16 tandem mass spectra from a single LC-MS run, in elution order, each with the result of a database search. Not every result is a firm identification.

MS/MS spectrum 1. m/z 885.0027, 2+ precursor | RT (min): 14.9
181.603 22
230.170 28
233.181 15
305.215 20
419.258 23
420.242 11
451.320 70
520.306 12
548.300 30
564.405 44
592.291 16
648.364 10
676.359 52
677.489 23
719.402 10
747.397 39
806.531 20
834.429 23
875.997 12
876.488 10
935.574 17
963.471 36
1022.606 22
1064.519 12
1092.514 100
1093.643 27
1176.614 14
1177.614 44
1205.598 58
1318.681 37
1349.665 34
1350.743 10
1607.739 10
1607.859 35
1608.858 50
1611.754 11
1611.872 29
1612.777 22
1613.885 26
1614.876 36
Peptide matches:
1. [TMTpro]-NEQASEEILK[TMTpro] [99%]
Chemical formula: C64[13C]14H131N15[15N]4O26
Error: +2.5 ppm
Backbone bonds with an ion: 9 of 9
Neutral mass: 1767.991 Da
Peptide ends: one end was not made by the enzyme
Annotation: b7 1092.514, y1 451.320, b8 1205.598, b3 676.359, y2 564.405, b4 747.397, b9 1318.681, b6 963.471, b2 548.300, y7 1093.643, b1 419.258, y3 677.489, b5 834.429, y6 1022.606, y4 806.531, whole tag 305.215, y5 935.574, a2 520.306, a7 1064.519, parent-H2O++ 875.997, a4 719.402, a3 648.364, y9 1350.743, parent-NH3++ 876.488

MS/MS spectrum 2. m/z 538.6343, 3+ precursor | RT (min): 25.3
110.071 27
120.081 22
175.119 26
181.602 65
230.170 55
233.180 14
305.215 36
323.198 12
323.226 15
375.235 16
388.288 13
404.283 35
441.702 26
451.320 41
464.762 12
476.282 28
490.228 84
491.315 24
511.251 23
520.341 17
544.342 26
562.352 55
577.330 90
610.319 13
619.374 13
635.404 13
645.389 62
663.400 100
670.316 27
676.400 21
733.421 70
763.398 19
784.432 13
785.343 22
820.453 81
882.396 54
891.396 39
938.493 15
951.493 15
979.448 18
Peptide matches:
1. [TMTpro]-VSATMSGVTTSLR [99%]
Chemical formula: C61[13C]7H121N17[15N]2O23S
Error: +2.0 ppm
Backbone bonds with an ion: 11 of 12
Neutral mass: 1612.881 Da
Peptide ends: one end was not made by the enzyme
Annotation: b4 663.400, y5 577.330, y8 820.453, y7 733.421, b4-H2O 645.389, b3 562.352, whole tag 305.215, b1 404.283, y4 476.282, y1 175.119, b3-H2O 544.342, b2 491.315, y6 676.400, y3 375.235, y9 951.493, b7 938.493, a4 635.404

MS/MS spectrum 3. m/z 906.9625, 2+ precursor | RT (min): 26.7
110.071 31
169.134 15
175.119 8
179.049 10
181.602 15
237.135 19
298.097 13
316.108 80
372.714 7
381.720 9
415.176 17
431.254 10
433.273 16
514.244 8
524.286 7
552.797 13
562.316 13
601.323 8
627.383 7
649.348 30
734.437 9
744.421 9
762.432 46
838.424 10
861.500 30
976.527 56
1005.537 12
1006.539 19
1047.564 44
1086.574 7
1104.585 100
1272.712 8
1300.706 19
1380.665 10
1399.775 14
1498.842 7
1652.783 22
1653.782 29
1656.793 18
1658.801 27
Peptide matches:
1. [TMTpro]-EMQDNTYPEILR [60%]
Neutral mass: 1811.910 Da
Annotation: y8 1005.537, y1 175.119, y5 627.383

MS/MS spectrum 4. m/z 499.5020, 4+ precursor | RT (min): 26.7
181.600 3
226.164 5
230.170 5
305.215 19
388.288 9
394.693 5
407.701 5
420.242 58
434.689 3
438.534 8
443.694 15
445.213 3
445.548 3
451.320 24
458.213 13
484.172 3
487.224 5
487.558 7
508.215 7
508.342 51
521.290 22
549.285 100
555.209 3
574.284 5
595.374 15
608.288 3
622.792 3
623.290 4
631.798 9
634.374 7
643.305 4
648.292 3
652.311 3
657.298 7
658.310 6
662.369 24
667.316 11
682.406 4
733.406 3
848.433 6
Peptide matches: none found
Neutral mass: 1993.979 Da

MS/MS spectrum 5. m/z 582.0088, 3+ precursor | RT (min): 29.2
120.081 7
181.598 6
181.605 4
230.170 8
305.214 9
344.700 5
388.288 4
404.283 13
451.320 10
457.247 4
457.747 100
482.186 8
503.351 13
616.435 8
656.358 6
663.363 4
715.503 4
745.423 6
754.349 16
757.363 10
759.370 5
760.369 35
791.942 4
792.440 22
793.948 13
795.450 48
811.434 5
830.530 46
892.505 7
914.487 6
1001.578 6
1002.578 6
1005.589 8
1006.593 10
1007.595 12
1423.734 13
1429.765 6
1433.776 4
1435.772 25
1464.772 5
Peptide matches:
1. [TMTpro]-VVIVDPETNK[TMTpro] and a sodium ion in place of a proton (+21.982 Da), position not fixed by the fragments [90%]
Source protein: Desmoplakin (Dsp, E9Q557)
Residues: 2478-2487
Neutral mass: 1743.005 Da
Annotation: y5++ 457.747, b5 830.530, b1 404.283, b2 503.351, y1 451.320, whole tag 305.214, b3 616.435, y5 914.487, b4 715.503

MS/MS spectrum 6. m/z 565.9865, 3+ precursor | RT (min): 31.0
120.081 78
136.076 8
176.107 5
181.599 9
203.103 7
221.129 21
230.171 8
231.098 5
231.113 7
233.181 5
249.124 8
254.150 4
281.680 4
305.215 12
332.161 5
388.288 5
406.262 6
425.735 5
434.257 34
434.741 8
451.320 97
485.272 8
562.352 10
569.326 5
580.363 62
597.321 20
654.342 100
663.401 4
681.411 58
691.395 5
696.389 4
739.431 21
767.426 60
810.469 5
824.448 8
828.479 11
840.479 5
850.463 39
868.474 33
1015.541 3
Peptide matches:
1. [TMTpro]-EYGLTFTEK[TMTpro] [99%]
Chemical formula: C66[13C]14H124N12[15N]4O23
Error: +0.0 ppm
Backbone bonds with an ion: 8 of 8
Neutral mass: 1694.938 Da
Peptide ends: one end was not made by the enzyme
Annotation: b3 654.342, y1 451.320, imm(F) 120.081, y2 580.363, b4 767.426, y3 681.411, b5-H2O 850.463, b1 434.257, b5 868.474, internal TF-CO 221.129, a4 739.431, b2 597.321, whole tag 305.215, y4 828.479, y2-H2O 562.352, internal TF 249.124, imm(Y) 136.076, internal TE-CO 203.103, internal TF-H2O 231.113, a1 406.262, y4-H2O 810.469, a5 840.479, a2 569.326, internal TE 231.098, y3-H2O 663.401, y2-H2O++ 281.680, b6 1015.541

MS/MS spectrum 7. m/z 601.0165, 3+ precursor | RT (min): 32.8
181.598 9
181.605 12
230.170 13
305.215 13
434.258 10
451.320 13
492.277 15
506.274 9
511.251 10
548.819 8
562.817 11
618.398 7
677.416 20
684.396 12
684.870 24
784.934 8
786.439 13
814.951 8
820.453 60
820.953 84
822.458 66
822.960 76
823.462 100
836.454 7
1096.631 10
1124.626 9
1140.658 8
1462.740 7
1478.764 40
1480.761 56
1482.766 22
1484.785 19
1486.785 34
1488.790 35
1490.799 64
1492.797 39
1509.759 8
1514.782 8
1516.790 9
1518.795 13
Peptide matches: not identified
Neutral mass: 1800.028 Da

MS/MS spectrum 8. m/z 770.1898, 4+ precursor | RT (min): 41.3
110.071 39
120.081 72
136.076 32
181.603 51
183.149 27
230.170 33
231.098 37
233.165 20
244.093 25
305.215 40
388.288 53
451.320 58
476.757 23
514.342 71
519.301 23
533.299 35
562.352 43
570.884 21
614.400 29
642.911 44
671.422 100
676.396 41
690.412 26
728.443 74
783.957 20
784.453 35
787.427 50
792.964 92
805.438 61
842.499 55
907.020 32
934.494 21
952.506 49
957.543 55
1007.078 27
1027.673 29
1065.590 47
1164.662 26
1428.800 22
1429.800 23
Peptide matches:
1. EK[TMTpro]GADFLVTEVENGGSLGSK[TMTpro]K[TMTpro] [99%]
Chemical formula: C117[13C]21H228N28[15N]6O43
Error: +2.4 ppm
Backbone bonds with an ion: 16 of 20
Source protein: Pyruvate kinase PKM (Pkm, P52480)
Residues: 187-207
Neutral mass: 3076.730 Da
Annotation: y8++ 671.422, y10++ 792.964, y9++ 728.443, imm(F) 120.081, y4++ 514.342, b5 805.438, y1 451.320, y13++ 957.543, y11++ 842.499, b5-H2O 787.427, b6 952.506, b7 1065.590, y7++ 642.911, b2 562.352, internal K[TMTpro]GAD 676.396, whole tag 305.215, internal TE 231.098, b7++ 533.299, y10-NH3++ 784.453, y12++ 907.020, y6++ 614.400, y4 1027.673, y14++ 1007.078, b4 690.412, b8 1164.662, internal EN 244.093, b6++ 476.757, y5++ 570.884, b6-H2O 934.494, y10-H2O++ 783.957

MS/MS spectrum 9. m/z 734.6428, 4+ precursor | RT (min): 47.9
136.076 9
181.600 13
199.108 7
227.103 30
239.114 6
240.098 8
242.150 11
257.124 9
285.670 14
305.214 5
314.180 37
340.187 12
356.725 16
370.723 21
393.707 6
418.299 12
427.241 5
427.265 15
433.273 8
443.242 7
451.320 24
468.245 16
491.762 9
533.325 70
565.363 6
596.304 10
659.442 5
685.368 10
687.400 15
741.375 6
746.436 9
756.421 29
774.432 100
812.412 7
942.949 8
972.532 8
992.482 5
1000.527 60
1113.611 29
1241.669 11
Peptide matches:
1. [TMTpro]-GAHGIIVVYDVTDQESFNNVK[TMTpro] with a sodium ion in place of a proton (+21.982 Da); the site is not settled [40%]
Neutral mass: 2934.542 Da
Annotation: b4++ 314.180, y1 451.320, b5++ 370.723, b6++ 427.265, b3++ 285.670, imm(Y) 136.076, b2 433.273, y13++ 942.949, whole tag 305.214, y14++ 992.482

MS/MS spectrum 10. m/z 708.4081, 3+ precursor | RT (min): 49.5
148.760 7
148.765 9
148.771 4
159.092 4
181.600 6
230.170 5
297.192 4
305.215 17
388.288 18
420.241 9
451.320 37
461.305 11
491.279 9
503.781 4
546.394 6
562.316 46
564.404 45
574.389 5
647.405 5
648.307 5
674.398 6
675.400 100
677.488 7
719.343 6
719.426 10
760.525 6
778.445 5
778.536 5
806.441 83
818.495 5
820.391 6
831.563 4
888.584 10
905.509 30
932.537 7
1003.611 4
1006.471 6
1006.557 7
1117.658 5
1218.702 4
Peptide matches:
1. [TMTpro]-DAALMVTNDGAT[Dehydrated]ILK[TMTpro] [80%]
Neutral mass: 2122.202 Da
Annotation: b4 675.400, b5 806.441, b3 562.316, y2 564.404, y1 451.320, b6 905.509, whole tag 305.215, y6 888.584, b2 491.279, b1 420.241, y3 677.488, b7 1006.557, y4 760.525, y2-H2O 546.394, a4 647.405, a5 778.445, y8 1117.658, y7 1003.611, y5 831.563, y9 1218.702

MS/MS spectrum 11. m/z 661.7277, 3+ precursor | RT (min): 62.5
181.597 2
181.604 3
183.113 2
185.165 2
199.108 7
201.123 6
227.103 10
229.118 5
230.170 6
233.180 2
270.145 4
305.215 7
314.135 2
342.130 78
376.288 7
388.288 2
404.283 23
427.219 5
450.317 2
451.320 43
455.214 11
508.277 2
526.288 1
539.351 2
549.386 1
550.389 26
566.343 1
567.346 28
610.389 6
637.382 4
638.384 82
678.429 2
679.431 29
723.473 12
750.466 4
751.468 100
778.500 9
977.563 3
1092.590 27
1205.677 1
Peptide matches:
1. [TMTpro]-VYALPEDLVEVK[TMTpro] [99%]
Chemical formula: C80[13C]14H153N15[15N]4O26
Error: +1.4 ppm
Backbone bonds with an ion: 10 of 11
Source protein: Plastin-3 (Pls3, Q99K51)
Residues: 600-611
Neutral mass: 1982.161 Da
Annotation: b4 751.468, b3 638.384, internal PED 342.130, y1 451.320, y3 679.431, b2 567.346, b7 1092.590, y2 550.389, b1 404.283, a4 723.473, internal LPED 455.214, internal PE 227.103, y4 778.500, whole tag 305.215, internal PE-CO 199.108, a1 376.288, a3 610.389, internal DL-CO 201.123, internal DL 229.118, b6 977.563, a2 539.351, b8 1205.677

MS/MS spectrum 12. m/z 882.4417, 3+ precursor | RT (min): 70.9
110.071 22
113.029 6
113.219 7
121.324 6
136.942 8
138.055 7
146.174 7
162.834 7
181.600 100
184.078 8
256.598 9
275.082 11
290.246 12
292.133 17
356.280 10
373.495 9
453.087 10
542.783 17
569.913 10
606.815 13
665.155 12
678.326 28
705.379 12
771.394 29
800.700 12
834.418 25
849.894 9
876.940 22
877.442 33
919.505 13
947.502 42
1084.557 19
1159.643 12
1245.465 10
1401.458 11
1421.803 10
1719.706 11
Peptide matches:
1. [TMTpro]-EEN[Deamidated]VGLHQTLDQTLNELNC[Carbamidomethyl]I [85%]
Chemical formula: C105[13C]7H182N28[15N]2O41S
Error: +2.2 ppm
Backbone bonds with an ion: 7 of 19
Source protein: Tropomyosin alpha-4 chain (Tpm4, Q6IRU2)
Residues: 229-248
Neutral mass: 2644.303 Da
Annotation: b6 947.502, b13-NH3++ 877.442, b11++ 771.394, b3 678.326, b5 834.418, imm(H) 110.071, b13-H2O++ 876.940, b7 1084.557, b7++ 542.783, y2 292.133, b8++ 606.815, a6 919.505, internal NC[Carbamidomethyl] 275.082

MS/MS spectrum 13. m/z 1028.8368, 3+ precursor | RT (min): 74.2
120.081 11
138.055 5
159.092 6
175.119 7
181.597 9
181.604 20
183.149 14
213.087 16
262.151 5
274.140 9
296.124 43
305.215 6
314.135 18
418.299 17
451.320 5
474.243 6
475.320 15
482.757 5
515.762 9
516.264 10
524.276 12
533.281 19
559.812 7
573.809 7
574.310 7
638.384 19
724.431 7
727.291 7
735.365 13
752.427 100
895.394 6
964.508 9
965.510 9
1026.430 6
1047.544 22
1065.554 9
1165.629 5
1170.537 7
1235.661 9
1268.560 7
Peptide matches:
1. [TMTpro]-IGYNPDTVAFVPISGWNGDNM[Oxidation]LEPSA [85%]
2. [TMTpro]-IGYNPDTVAFVP[Oxidation]ISGWNGDNMLEPSA [5%]
The fragments leave the site open.
Chemical formula: C132[13C]7H207N31[15N]2O44S
Error: +0.5 ppm
Backbone bonds with an ion: 9 of 25
Source protein: Elongation factor 1-alpha 1 (Eef1a1, P10126)
Residues: 181-206
Neutral mass: 3083.489 Da
Peptide ends: one end was not made by the enzyme
Annotation, assuming the first: b4 752.427, internal PDT-H2O 296.124, b7-H2O 1047.544, b3 638.384, internal PDT 314.135, b1 418.299, internal PD 213.087, b2 475.320, imm(F) 120.081, y5 516.264, b6 isotope 965.510, b7 1065.554, b9 1235.661, y3 274.140, b6 964.508, a4 724.431, imm(W) 159.092, whole tag 305.215

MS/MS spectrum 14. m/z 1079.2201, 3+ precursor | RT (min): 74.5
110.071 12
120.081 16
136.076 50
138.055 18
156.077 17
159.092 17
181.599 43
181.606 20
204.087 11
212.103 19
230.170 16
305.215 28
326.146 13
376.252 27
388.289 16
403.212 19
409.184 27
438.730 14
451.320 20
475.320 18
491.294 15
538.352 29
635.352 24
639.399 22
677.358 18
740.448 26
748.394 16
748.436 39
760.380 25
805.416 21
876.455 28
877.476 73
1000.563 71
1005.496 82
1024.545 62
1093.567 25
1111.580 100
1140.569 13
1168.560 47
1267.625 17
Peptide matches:
1. [TMTpro]-WGEAGAEYVVESTGVFTTMEK[TMTpro]AGAH [90%]
Chemical formula: C132[13C]14H221N31[15N]4O45S
Error: +7.2 ppm
Backbone bonds with an ion: 9 of 24
Neutral mass: 3234.638 Da
Peptide ends: one end was not made by the enzyme
Annotation: b7 1005.496, imm(Y) 136.076, b8 1168.560, whole tag 305.215, b6 876.455, b5 805.416, b3 677.358, y1 156.077, imm(W) 159.092, b9 1267.625, b4 748.394, imm(F) 120.081, b1 491.294, a8 1140.569, imm(H) 110.071

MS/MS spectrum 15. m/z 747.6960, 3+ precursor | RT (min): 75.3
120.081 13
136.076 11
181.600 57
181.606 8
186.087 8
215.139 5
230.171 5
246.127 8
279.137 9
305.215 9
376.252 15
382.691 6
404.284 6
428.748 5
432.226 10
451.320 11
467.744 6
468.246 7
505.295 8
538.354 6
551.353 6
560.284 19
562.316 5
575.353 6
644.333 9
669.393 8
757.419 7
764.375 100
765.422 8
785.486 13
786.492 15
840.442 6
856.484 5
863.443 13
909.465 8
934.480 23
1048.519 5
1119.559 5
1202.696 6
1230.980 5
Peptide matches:
1. [TMTpro]-AEGSDVANAVLDGADC[Carbamidomethyl]IM[Oxidation]L [99%]
Chemical formula: C86[13C]7H154N22[15N]2O35S2
Error: +1.6 ppm
Backbone bonds with an ion: 9 of 18
Source protein: Pyruvate kinase PKM (Pkm, P52480)
Residues: 343-361
Neutral mass: 2240.066 Da
Peptide ends: one end was not made by the enzyme
Annotation: b5 764.375, b7 934.480, b1 376.252, b6 863.443, whole tag 305.215, y2 279.137, b2 505.295, b3 562.316, b8 1048.519, b9 1119.559, y2-CH4SO 215.139

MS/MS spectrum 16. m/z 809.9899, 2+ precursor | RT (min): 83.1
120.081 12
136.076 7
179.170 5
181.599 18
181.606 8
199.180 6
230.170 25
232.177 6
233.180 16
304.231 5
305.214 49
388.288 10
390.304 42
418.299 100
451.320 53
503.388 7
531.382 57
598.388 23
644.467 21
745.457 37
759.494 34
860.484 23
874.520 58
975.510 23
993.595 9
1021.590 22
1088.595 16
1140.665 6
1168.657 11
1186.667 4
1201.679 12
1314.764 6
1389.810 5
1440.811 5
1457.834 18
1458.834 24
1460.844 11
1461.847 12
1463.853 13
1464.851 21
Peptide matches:
1. [TMTpro]-LLLDDFFK[TMTpro] [99%]
Chemical formula: C66[13C]14H125N11[15N]4O19
Error: +1.6 ppm
Backbone bonds with an ion: 7 of 7
Source protein: 6-phosphogluconate dehydrogenase, decarboxylating (Pgd, Q9DCD0)
Residues: 389-396
Neutral mass: 1617.965 Da
Peptide ends: one end was not made by the enzyme
Annotation: b1 418.299, b5 874.520, b2 531.382, y1 451.320, whole tag 305.214, a1 390.304, y3 745.457, b4 759.494, y5 975.510, y4 860.484, y2 598.388, b6 1021.590, b3 644.467, y6 1088.595, imm(F) 120.081, y7 1201.679, b7 1168.657, a6 993.595, a2 503.388, a7 1140.665

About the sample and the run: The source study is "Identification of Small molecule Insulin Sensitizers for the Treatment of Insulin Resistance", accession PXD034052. The sample is from Mus musculus. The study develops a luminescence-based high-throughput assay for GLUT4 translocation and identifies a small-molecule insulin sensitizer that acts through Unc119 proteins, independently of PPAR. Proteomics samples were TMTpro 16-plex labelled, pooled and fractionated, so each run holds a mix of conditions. Sample conditions: multiplex: pooled TMTpro-16plex channels of mixed experimental conditions. Enzyme used for proteolysis: trypsin. The instrument in this experiment was Orbitrap Eclipse; ions were fragmented by HCD.